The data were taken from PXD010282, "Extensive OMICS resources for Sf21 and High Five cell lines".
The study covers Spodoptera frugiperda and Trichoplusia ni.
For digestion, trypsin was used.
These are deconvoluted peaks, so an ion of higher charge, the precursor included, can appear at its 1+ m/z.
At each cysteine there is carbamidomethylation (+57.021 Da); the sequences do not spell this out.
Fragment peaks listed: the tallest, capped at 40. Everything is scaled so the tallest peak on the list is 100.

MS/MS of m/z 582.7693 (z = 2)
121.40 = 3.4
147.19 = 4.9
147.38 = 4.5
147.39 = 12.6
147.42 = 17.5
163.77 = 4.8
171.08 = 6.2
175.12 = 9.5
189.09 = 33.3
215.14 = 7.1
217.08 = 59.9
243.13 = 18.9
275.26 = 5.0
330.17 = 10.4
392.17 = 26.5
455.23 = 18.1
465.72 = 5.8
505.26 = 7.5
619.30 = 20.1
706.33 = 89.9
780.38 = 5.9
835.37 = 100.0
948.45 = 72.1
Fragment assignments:
| m/z | ion |
|---|---|
| 175.12 | y1 |
| 189.09 | a2 |
| 215.14 | EL-CO internal |
| 217.08 | b2 |
| 243.13 | EL internal |
| 330.17 | b3 |
| 392.17 | y3 |
| 465.72 | y8-H2O²⁺ |
| 505.26 | y4 |
| 619.30 | y5 |
| 706.33 | y6 |
| 835.37 | y7 |
| 948.45 | y8 |
Candidate: SELESNLGCR
Conf.: 0.99
Modifications: only the fixed ones
Elemental formula: C45H77N15O19S
Precursor error: -0.0 ppm
Matched intensity: 85%
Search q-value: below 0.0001
Neutral mass: 1163.524 Da
Residues the ladder does not order: S1-E2, G8-C9